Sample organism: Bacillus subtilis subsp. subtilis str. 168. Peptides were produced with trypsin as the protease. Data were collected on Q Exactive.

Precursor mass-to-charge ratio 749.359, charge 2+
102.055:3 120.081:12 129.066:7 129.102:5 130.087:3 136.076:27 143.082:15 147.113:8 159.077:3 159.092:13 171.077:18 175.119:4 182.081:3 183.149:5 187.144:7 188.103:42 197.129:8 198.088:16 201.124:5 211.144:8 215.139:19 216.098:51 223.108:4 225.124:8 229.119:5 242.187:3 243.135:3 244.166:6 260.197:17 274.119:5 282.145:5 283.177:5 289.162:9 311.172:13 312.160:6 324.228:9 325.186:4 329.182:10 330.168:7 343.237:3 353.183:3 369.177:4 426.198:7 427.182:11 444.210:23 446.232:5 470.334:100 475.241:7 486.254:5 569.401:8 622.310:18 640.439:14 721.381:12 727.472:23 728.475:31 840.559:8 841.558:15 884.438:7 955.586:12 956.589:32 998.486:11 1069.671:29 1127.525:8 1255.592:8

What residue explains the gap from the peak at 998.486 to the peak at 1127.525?
Between the peaks lies a gap of 129.039, matching glutamate (E), for which the residue mass is 129.043.

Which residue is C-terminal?
Arginine (R)

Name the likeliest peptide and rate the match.
ELGAENYVFWGGR - very high

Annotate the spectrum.
102.06 a1, 120.08 F immonium, 136.08 Y immonium, 159.09 W immonium, 175.12 y1, 215.14 a2, 225.12 b2-H2O, 243.14 b2, 282.15 b3-H2O, 289.16 y3, 353.18 b4-H2O, 475.24 y4, 622.31 y5, 721.38 y6, 884.44 y7, 998.49 y8, 1127.53 y9, 1255.59 y11

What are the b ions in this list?
b2.

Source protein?
Xylose isomerase (xylA, P0CI80), residues 185 to 197.